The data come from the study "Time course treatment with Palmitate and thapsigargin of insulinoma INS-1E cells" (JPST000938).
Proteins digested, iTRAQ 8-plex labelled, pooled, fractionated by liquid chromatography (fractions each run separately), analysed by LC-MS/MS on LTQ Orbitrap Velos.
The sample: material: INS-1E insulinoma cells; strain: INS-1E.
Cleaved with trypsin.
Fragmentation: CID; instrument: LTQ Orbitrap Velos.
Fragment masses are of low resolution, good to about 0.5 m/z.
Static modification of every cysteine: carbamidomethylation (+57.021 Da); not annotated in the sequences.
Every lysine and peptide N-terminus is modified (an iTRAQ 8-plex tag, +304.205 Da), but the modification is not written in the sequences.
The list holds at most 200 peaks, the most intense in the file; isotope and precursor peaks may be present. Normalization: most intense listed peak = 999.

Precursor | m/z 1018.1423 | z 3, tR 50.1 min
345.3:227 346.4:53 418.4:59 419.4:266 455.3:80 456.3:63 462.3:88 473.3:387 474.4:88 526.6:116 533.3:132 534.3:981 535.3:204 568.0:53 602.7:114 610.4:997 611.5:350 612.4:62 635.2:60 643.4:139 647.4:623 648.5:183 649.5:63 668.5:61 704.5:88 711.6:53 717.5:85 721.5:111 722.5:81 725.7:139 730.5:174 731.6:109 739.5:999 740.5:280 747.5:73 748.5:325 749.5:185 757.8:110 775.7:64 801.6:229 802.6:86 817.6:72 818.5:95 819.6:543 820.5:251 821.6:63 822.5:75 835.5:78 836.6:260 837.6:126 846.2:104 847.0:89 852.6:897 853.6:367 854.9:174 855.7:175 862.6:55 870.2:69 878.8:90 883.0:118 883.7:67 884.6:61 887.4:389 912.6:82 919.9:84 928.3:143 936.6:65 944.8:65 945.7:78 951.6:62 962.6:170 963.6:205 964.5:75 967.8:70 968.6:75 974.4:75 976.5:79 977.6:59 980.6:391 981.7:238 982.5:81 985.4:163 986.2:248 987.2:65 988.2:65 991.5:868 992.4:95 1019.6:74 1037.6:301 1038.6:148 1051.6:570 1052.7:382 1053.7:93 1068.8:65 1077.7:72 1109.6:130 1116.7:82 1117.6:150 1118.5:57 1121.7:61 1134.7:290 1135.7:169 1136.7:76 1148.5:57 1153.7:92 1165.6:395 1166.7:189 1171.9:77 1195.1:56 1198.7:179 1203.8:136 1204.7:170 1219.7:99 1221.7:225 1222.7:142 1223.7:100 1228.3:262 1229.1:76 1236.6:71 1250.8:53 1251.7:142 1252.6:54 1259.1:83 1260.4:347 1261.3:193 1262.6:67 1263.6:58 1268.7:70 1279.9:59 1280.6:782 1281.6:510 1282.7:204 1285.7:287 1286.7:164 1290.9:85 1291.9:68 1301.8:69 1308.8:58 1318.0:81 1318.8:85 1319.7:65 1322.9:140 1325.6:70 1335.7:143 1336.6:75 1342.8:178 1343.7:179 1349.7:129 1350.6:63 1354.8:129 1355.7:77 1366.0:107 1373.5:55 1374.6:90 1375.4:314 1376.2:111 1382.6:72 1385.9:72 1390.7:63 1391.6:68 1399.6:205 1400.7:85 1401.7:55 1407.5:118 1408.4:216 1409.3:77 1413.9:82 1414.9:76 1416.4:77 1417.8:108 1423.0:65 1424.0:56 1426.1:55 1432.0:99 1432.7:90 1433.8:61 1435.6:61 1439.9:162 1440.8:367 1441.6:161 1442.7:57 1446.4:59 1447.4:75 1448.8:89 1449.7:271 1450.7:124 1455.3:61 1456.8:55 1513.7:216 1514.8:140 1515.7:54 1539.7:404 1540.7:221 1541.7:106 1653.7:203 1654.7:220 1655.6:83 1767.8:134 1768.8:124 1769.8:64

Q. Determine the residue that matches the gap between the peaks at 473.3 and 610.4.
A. That is a gap of 137.1, so it matches histidine (H) (residue mass 137.1).

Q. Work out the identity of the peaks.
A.
y3 345.3
b1 419.4
y4-H2O 455.3
y4 473.3
y4 13C 474.4
b2 534.3
b2 13C 535.3
y5 610.4
y5 13C 611.5
y11 2+ 643.4
b3 647.4
b3 13C 648.5
y6 739.5
y6 13C 740.5
b4 748.5
b4 13C 749.5
b5-H2O 801.6
b5-H2O 13C 802.6
b11-H2O 2+ 818.5
b5 819.6
b5 13C 820.5
y7-NH3 835.5
y7 852.6
y7 13C 853.6
y15 2+ 887.4
b13 2+ 928.3
y8-H2O 962.6
y8-NH3 963.6
y8-NH3 13C 964.5
y8 980.6
y8 13C 981.7
b6 1037.6
b6 13C 1038.6
y9 1051.6
y9 13C 1052.7
y18 2+ 1117.6
b7 1165.6
b7 13C 1166.7
y10 1198.7
y20 2+ 1203.8
y21 2+ 1260.4
y11-NH3 1268.7
b8 1280.6
b8 13C 1281.6
y11 1285.7
y11 13C 1286.7
b19 2+ 1290.9
b20 2+ 1354.8
b22 2+ 1439.9
b9 1440.8
b9 13C 1441.6
y13 1513.7
y13 13C 1514.8
b10 1539.7
b10 13C 1540.7
b12 1767.8
b12 13C 1768.8

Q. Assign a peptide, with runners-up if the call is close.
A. NDITAW[+31.9898]QDCVNNSM[+15.9949]AQLEHQAVR [good]